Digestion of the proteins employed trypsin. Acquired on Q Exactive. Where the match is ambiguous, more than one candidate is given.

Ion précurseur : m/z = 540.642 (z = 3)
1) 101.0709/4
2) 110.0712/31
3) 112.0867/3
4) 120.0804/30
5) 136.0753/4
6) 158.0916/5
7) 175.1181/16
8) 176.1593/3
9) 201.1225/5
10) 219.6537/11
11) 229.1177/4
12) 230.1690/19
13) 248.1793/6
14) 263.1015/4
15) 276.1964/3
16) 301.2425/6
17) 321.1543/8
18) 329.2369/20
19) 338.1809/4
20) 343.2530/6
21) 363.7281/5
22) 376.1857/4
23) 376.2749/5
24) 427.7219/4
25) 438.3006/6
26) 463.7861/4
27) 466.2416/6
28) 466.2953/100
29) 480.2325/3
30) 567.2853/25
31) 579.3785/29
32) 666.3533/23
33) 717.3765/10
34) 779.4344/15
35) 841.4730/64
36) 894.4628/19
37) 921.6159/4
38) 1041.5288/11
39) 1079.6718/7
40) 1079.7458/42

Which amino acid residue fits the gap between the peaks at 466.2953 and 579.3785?
It works out to 113.0832, which fits leucine or isoleucine (L/I) (residue mass 113.0841).

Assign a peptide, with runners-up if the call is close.
  [TMT6plex]-VHLFDIVTQYR (prob. 99%)

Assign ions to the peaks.
466.2953 b2 | 841.4730 b5 | 110.0712 imm(H) | 120.0804 imm(F) | 579.3785 b3 | 567.2853 y4 | 666.3533 y5 | 329.2369 b1 | 230.1690 intact tag | 894.4628 y7 | 175.1181 y1 | 779.4344 y6 | 1041.5288 y8 | 321.1543 y2-NH3 | 438.3006 a2 | 301.2425 a1 | 466.2416 y3 | 158.0916 y1-NH3 | 363.7281 b4^2 | 201.1225 int(VT) | 338.1809 y2 | 136.0753 imm(Y) | 263.1015 int(FD) | 229.1177 int(DI) | 376.1857 int(LFD) | 101.0709 imm(Q) | 112.0867 imm(R-NH3)

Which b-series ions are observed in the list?
b1, b2, b3, b4 and b5.

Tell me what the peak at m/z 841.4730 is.
The ion b5 accounts for m/z 841.4730: the first 5 residues (VHLFD), charge 1+.

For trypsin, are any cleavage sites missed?
Missed cleavages: none.

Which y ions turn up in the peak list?
y1, y2, y3, y4, y5, y6, y7 and y8.